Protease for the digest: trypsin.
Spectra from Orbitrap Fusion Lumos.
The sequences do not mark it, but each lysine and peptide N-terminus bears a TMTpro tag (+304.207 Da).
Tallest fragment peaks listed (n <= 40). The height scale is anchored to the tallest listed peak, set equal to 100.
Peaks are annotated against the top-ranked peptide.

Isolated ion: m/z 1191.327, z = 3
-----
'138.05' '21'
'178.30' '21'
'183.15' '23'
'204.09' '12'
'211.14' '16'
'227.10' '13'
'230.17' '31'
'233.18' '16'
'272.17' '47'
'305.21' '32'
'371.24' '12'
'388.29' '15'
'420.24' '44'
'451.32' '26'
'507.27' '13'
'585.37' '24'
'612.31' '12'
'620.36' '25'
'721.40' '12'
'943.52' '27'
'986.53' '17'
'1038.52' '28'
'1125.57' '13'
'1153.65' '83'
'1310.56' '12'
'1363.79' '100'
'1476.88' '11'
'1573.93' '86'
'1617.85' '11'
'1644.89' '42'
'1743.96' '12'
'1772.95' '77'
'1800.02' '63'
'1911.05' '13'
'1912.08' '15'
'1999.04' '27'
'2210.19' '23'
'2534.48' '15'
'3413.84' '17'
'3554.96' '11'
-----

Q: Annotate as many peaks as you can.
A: 272.17 y2 +PR, 371.24 y3 +V, 585.37 y5 +TL, 943.52 y9, 1153.65 y11 +PL, 1363.79 y13 +PL, 1476.88 y14 +L, 1573.93 y15 +P, 1800.02 y17 +PE, 420.24 b1 +D, 507.27 b2 +S, 620.36 b3 +L, 721.40 b4 +T, 1038.52 b7 +TTD, 1125.57 b8 +S, 1644.89 b10 +SK, 1772.95 b11 +Q, 1999.04 b13 +PE, 1911.05 y18-NH3, 183.15 int. PL-CO, 211.14 int. PL, 227.10 int. PE, 305.21 intact tag

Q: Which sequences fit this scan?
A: DSLTTTDSSKQPEPLPLPLAASETLVPR
Assignment confidence: confident, 99%

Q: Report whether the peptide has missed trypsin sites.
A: 1 missed: after K10.

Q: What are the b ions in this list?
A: b1, b2, b3, b4, b7, b8, b10, b11 and b13.

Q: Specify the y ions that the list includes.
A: y2, y3, y5, y9, y11, y13, y14, y15 and y17.

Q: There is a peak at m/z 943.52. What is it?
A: Peak m/z 943.52 -> y9: the last 9 residues (AASETLVPR), charge 1+.